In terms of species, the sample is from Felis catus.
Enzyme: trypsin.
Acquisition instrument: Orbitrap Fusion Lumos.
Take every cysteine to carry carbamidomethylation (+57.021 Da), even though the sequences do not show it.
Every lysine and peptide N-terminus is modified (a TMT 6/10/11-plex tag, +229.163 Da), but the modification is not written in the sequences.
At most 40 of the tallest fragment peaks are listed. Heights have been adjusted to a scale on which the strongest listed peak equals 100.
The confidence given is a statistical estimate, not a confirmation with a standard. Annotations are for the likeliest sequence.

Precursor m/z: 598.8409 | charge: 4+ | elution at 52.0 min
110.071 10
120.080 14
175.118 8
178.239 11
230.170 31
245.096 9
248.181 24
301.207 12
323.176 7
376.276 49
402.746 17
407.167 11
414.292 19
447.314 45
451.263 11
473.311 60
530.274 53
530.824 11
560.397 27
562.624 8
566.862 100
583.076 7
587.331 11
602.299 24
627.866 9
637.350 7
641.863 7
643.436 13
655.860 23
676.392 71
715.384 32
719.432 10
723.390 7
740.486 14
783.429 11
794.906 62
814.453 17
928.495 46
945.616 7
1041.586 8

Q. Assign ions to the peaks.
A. y1 at 376.28, y4 at 945.62, y4 2+ at 473.31, y5 2+ at 530.82, y7 2+ at 627.87, y8 2+ at 676.39, y8 3+ at 451.26, b3 at 602.30, b4 at 715.38, b5 at 814.45, b6 at 928.50, b7 at 1041.59, PGHD internal at 407.17, Imm-H at 110.07, cleaved tag at 230.17

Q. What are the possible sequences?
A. {"QEDLVNIPGHDPKDK": "99%"}

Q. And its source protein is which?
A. Solute carrier family 5 member 12 (SLC5A12, A0ABI7XJU8), residues 592 to 606.

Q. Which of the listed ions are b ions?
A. b3, b4, b5, b6 and b7.